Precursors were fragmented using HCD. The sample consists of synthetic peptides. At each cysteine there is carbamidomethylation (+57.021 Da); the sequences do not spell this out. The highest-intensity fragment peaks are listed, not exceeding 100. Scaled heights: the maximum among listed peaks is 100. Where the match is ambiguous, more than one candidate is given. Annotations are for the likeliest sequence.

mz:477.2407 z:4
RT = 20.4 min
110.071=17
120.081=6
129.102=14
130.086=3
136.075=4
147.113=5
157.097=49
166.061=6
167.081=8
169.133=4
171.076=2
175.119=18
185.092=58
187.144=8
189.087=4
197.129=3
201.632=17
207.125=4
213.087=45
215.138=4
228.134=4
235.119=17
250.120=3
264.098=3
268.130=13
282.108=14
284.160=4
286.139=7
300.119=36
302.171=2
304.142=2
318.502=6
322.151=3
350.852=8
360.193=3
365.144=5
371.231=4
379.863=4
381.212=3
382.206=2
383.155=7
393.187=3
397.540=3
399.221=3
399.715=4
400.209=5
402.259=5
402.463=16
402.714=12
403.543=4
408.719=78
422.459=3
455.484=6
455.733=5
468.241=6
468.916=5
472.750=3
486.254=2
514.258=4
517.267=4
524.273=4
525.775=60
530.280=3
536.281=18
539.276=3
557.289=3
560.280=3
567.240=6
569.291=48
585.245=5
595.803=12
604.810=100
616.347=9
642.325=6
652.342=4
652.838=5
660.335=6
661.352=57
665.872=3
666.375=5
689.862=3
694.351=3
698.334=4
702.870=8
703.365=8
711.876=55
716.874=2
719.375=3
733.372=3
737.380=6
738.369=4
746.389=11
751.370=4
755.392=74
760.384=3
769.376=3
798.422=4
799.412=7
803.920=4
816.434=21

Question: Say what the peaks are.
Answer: 175.12: y1 +R, 402.26: y3 +AR, 201.63: y3^2, 719.38: y6 +STE, 360.19: y6^2, 816.43: y7 +P, 408.72: y7^2, 318.50: y8^3 +H, 525.78: y9^2 +P, 350.85: y9^3, 569.29: y10^2 +S, 379.86: y10^3, 604.81: y11^2 +A, 403.54: y11^3, 661.35: y12^2 +L, 711.88: y13^2 +T, 755.39: y14^2 +S, 803.92: y15^2 +P, 536.28: y15^3, 402.46: y15^4, 455.48: y17^4 +PD, 185.09: b2 +SP, 300.12: b3 +D, 698.33: b7, 769.38: b8 +A, 798.42: y7-H2O, 799.41: y7-NH3, 399.72: y7-H2O^2, 400.21: y7-NH3^2, 468.24: y8-H2O^2, 517.27: y9-NH3^2, 595.80: y11-H2O^2, 652.34: y12-H2O^2, 652.84: y12-NH3^2, 702.87: y13-H2O^2, 703.37: y13-NH3^2, 746.39: y14-H2O^2, 167.08: b2-H2O, 282.11: b3-H2O, 567.24: b6-H2O, 157.10: a2, 171.08: int ST-H2O, 187.14: int TL-CO, 189.09: int ST, 197.13: int TL-H2O, 207.13: int PH-CO, 213.09: int PD, 215.14: int TL, 235.12: int PH, 268.13: int PST-H2O, 284.16: int STL-H2O, 286.14: int PST, 302.17: int STL, 304.14: int SPH-H2O, 322.15: int SPH, 393.19: int ASPH, 399.22: int PSTL, 557.29: int PSTLAS, 110.07: immonium H, 402.71: y15^4 iso1, 455.73: y17^4 iso1

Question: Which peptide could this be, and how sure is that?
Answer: SPDPSTLASPHPSTEARR
Chance of being right: 95%
Runners-up: n/a